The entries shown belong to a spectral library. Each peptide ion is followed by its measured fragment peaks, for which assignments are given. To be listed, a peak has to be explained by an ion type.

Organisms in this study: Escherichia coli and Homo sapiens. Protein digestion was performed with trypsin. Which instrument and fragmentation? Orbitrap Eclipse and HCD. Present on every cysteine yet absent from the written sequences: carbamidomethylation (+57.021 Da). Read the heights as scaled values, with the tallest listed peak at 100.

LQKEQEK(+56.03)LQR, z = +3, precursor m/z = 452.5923
101.0708	58	imm. Q
175.1189	100	y1
242.1499	27	b2
303.1776	55	y2
399.2354	19	y3-NH3
416.2619	80	y3
557.8148	77	y8^2+
600.3829	58	y4
612.8387	77	y9-H2O^2+
613.3350	92	y9-NH3^2+
729.4221	53	y5
840.4582	21	y6-NH3
857.4830	54	y6
986.5254	82	y7
Probability correct: 0.90